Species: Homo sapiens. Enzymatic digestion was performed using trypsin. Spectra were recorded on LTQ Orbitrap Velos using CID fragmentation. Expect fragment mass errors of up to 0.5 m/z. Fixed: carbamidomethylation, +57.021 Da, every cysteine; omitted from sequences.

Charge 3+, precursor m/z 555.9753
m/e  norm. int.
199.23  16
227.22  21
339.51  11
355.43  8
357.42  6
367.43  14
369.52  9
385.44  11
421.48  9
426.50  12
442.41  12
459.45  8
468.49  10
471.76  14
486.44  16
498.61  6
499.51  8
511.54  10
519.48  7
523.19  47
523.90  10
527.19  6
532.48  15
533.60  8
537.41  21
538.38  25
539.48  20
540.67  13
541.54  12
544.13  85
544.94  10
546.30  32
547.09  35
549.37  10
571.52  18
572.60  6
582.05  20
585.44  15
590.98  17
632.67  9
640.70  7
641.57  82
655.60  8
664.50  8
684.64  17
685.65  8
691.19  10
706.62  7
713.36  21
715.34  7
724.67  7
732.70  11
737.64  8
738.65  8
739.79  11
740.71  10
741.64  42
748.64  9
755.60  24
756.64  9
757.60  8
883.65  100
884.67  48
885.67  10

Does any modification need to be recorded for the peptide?
Yes, the following: a heavy SILAC label on K15.

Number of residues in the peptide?
15 residues long.

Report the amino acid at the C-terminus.
K = lysine.

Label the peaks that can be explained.
486.44: y(4)
585.44: y(5)
713.36: y(6)
421.48: y(7)²⁺
471.76: y(8)²⁺
641.57: y(11)²⁺
691.19: y(12)²⁺
741.64: y(13)²⁺
385.44: b(4)
724.67: b(7)
590.98: b(11)²⁺
664.50: b(12)²⁺
519.48: y(9)-H2O²⁺
706.62: b(7)-H2O
582.05: b(11)-H2O²⁺
655.60: b(12)-H2O²⁺
748.64: b(14)-H2O²⁺

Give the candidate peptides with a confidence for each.
ALTVPELTQQVFDAK[+6.0201] (confidence 99%)

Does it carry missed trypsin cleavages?
No missed cleavages.

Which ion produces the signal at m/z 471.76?
The peak at m/z 471.76 comes from y(8)²⁺, that is, the last 8 residues (TQQVFDAK), charge 2+.